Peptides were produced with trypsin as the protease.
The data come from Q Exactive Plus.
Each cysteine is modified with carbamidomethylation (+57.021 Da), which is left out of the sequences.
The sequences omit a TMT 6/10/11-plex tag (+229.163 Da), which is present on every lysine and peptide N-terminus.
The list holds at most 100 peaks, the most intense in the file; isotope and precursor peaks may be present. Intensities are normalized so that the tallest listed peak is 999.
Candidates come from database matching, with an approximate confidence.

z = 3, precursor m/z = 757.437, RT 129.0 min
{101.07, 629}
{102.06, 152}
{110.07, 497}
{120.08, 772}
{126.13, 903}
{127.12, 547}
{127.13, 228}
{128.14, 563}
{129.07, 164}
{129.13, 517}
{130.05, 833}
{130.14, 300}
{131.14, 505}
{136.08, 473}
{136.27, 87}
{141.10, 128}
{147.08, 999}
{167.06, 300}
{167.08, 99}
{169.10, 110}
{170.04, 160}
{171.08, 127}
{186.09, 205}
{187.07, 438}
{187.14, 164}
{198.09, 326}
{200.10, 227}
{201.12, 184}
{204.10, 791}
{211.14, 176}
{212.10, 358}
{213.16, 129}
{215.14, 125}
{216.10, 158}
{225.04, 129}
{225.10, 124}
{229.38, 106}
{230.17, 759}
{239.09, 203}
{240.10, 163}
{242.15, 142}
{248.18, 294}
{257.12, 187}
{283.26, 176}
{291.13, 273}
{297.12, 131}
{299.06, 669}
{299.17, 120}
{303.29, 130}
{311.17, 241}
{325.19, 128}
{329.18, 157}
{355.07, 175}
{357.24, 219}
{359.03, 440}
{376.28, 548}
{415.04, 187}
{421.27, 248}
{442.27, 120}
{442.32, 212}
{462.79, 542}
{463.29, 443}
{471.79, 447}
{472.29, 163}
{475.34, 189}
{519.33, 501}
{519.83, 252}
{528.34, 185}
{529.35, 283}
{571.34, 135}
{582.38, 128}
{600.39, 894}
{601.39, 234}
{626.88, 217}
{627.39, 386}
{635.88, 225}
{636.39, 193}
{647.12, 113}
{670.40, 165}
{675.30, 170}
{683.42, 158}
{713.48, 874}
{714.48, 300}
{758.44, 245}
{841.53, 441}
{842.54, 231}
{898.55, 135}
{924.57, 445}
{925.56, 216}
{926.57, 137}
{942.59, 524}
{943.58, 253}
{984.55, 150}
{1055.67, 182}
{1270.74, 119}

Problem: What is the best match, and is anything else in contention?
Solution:
- VLSALQTIQSLLVAQGGASGQ, 0.99

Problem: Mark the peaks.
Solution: 147.08 is y1 +Q | 204.10 is y2 +G | 291.13 is y3 +S | 675.30 is y8 | 442.32 is b2 +VL | 529.35 is b3 +S | 600.39 is b4 +A | 713.48 is b5 +L | 841.53 is b6 +Q | 942.59 is b7 +T | 1055.67 is b8 +I | 129.07 is y1-H2O | 186.09 is y2-H2O | 187.07 is y2-NH3 | 582.38 is b4-H2O | 924.57 is b7-H2O | 925.56 is b7-NH3 | 198.09 is int. GAS-H2O | 216.10 is int. GAS | 257.12 is int. AQG | 299.17 is int. VAQ | 311.17 is int. IQS-H2O | 329.18 is int. IQS | 442.27 is int. IQSL | 101.07 is imm Q | 230.17 is tag ion | 126.13 is reporter | 127.12 is reporter | 127.13 is reporter | 128.14 is reporter | 129.13 is reporter | 130.14 is reporter | 131.14 is reporter | 601.39 is b4 isotope | 714.48 is b5 isotope | 842.54 is b6 isotope

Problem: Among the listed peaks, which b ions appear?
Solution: b2, b3, b4, b5, b6, b7 and b8.

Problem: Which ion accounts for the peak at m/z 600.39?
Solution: Peak m/z 600.39 -> b4: the first 4 residues (VLSA), charge 1+.

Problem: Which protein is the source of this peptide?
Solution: Angiotensinogen (AGT, A0A8C0NFU3), residues 232 to 252.